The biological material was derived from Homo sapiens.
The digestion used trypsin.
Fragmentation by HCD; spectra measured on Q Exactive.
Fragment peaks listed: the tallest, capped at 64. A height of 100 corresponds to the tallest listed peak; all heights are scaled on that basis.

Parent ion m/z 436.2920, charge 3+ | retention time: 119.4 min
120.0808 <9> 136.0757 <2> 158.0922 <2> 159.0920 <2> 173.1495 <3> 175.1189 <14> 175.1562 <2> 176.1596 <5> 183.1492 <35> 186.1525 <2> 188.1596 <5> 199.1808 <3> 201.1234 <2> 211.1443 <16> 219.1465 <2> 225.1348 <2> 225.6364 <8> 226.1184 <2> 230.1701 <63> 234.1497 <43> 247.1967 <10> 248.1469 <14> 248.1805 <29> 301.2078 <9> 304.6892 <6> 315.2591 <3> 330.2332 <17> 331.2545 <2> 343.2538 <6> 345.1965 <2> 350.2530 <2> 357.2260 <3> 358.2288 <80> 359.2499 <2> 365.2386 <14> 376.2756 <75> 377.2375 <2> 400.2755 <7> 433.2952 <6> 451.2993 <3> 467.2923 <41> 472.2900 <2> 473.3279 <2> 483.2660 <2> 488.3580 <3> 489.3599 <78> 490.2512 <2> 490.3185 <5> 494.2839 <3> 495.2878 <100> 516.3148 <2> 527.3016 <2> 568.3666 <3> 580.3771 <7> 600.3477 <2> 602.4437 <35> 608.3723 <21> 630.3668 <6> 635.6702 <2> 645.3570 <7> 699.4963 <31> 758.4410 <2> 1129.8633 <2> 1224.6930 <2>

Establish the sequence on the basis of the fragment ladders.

The precursor is at m/z 436.2920, its charge is 3+, and its neutral mass is 1305.854 Da.

Take water plus a proton (19.018) as the start and read the y series from the C-terminus:
y1 376.2756: +357.2578 = K(+229.16)
y2 489.3599: +113.0843 = L/I
y3 602.4437: +113.0838 = L/I
y4 699.4963: +97.0526 = P
The whole peptide (MH+) lies 607.37 above the last y ion, matching residues left unassigned

The b series goes from the N-terminus, and its starting value is a proton (1.007):
b1 358.2288: +357.2215 = Q with the terminal +229.16
b2 495.2878: +137.0590 = H
b3 608.3723: +113.0845 = L/I

Result: [TMT6plex]-QHLPLIK[TMT6plex], 1305.854 Da (calculated). Caveat: nothing in these steps tells L from I.

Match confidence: 99%
Ions assigned: 183.1492 internal LP-CO | 211.1443 internal LP | 230.1701 cleaved tag | 248.1469 b2++ | 304.6892 b3++ | 330.2332 a1 | 350.2530 y4++ | 358.2288 b1 | 359.2499 y1-NH3 | 376.2756 y1 | 467.2923 a2 | 489.3599 y2 | 495.2878 b2 | 580.3771 a3 | 602.4437 y3 | 608.3723 b3 | 699.4963 y4